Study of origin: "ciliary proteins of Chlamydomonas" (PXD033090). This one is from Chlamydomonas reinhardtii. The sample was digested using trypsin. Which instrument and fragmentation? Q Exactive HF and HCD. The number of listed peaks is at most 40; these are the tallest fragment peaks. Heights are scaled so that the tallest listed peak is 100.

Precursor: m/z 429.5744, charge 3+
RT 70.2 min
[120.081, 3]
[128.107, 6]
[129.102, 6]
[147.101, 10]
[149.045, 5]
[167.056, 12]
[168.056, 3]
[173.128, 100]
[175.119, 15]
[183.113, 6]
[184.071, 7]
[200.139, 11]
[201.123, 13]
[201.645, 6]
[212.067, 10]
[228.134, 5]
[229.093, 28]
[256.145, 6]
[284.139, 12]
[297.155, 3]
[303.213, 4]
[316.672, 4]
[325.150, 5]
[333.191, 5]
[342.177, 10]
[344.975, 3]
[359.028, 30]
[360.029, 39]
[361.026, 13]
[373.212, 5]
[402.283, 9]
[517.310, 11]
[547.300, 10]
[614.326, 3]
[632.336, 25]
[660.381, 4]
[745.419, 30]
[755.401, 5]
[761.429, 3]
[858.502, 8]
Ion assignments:
- y1, 175.12
- y2, 303.21
- y3, 402.28
- y3++, 201.65
- y4, 517.31
- y5, 632.34
- y5++, 316.67
- y6, 745.42
- y6++, 373.21
- y7, 858.50
- b2, 201.12
- y5-H2O, 614.33
- b2-H2O, 183.11
- b3-H2O, 297.16
- a2, 173.13
- int LN-CO, 200.14
- int LN, 228.13
- int NN, 229.09
- int LNN, 342.18
Rank 1: SLNNIIDDVKR [0.99]
Molecular formula: C54H95N17O19 | Theoretical neutral mass: 1285.6990 Da | Backbone bonds with an ion: 8 of 10 | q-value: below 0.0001 | Source protein: Dynein gamma chain, flagellar outer arm (ODA2, Q39575) | Residues: 458-468 | Organism: Chlamydomonas reinhardtii | Measured neutral mass: 1285.701 Da